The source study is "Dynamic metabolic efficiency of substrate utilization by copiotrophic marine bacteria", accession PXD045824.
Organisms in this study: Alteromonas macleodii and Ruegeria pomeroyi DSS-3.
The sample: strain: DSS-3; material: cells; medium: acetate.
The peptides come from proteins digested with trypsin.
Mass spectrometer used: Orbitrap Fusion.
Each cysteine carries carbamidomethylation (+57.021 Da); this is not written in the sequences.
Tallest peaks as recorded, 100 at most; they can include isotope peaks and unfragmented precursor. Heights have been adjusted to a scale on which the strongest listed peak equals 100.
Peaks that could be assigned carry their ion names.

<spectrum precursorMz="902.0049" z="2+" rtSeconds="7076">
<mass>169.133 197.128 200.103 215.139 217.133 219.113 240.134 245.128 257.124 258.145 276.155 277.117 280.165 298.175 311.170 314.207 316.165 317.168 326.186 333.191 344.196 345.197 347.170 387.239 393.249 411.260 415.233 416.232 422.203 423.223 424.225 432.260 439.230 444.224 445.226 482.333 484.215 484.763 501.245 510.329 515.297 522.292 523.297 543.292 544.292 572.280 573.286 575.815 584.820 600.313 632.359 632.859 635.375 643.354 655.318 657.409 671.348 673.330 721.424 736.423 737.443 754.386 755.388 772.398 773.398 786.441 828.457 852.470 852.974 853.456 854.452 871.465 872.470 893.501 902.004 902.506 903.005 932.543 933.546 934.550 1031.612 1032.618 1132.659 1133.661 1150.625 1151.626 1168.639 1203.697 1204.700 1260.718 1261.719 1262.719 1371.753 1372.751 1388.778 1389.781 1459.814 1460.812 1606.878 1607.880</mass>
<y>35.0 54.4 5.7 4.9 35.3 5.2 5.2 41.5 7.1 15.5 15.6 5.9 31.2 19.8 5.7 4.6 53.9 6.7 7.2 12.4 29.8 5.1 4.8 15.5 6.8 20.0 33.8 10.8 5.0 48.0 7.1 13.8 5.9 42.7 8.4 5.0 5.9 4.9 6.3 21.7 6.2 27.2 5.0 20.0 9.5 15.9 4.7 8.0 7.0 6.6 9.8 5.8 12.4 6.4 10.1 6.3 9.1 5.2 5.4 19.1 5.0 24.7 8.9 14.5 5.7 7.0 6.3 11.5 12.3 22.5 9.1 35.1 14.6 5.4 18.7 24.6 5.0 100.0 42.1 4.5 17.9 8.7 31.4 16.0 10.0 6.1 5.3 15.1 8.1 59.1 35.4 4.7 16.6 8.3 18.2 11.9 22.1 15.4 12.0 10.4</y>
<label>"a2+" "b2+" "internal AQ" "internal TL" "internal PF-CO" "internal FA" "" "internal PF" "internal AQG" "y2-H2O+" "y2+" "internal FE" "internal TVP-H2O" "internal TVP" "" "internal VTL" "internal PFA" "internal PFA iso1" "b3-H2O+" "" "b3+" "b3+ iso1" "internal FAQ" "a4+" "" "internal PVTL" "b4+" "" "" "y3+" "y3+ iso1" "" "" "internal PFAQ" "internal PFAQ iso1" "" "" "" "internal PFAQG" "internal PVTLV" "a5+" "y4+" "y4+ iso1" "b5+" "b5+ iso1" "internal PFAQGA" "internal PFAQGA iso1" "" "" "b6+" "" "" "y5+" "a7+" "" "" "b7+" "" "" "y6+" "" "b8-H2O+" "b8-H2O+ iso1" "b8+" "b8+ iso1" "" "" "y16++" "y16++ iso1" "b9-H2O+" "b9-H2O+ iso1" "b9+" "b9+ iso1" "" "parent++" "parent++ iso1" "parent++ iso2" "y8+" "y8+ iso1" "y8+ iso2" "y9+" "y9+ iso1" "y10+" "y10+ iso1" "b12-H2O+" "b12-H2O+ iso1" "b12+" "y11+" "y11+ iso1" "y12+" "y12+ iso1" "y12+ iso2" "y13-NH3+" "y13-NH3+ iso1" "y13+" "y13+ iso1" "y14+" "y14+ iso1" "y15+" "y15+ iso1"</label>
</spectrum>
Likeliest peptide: VPFAQGATVPVTLVFEK (confidence 0.99)
Modified residues: none
Chemical formula: C86H135N19O23
Theoretical neutral mass: 1801.9978 Da
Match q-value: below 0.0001
Source protein: Copper-binding protein (SPO0976, Q5LUS7)
Taxon: Ruegeria pomeroyi
Order taken from the database: P10-V11, E16-K17